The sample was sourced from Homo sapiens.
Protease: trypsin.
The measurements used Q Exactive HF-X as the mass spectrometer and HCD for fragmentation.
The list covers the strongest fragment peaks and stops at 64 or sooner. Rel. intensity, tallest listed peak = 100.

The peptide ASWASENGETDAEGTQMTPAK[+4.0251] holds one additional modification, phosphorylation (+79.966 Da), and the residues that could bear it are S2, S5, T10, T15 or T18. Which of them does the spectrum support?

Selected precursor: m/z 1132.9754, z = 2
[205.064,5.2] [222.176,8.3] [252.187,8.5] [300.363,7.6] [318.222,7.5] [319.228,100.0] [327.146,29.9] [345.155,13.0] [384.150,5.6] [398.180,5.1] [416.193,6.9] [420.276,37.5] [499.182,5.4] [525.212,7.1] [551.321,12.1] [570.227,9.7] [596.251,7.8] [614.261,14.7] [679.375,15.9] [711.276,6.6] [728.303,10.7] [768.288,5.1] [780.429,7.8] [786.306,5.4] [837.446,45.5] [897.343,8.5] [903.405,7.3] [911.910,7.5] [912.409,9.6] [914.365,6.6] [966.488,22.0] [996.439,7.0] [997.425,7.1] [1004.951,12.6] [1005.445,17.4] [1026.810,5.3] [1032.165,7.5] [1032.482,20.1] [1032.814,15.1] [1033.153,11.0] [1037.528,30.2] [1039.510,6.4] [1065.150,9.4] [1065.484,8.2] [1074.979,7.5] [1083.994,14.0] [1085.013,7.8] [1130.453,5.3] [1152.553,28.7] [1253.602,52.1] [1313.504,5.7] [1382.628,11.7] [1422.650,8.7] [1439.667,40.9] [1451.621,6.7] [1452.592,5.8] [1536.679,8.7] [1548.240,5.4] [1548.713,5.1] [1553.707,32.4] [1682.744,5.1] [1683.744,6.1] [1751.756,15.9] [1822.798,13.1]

Position of the modification: S5. Written out: ASWAS[+79.9663]ENGETDAEGTQMTPAK[+4.0251]. On the basis of b3 at 345.155 and b4 at 416.193, the site that fits is S5, not S2. y12 at 1253.602, y14 at 1439.667 and y15 at 1553.707 can be matched with the modification on S5, but not with it on T10. There is a fit between y8 at 837.446, y12 at 1253.602 and y14 at 1439.667 and S5, and none between y8 at 837.446, y12 at 1253.602 and y14 at 1439.667 and T15.

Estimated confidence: near certain
Marked peaks:
y2: 222.176
y3: 319.228
b3-H2O: 327.146
b3: 345.155
b4-H2O: 398.180
b4: 416.193
y4: 420.276
y5: 551.321
b6-H3PO4: 614.261
y6: 679.375
b7-H3PO4: 728.303
y7: 780.429
y8: 837.446
y18-H3PO4++: 911.910
y18-H3PO4++ 13C: 912.409
b9-H3PO4: 914.365
y9: 966.488
y19-H3PO4++: 1004.951
y19-H3PO4++ 13C: 1005.445
y10: 1037.528
y11: 1152.553
y12: 1253.602
y14-NH3: 1422.650
y14: 1439.667
y15-NH3: 1536.679
y15: 1553.707
y16: 1682.744
y16 13C: 1683.744
y18-H3PO4: 1822.798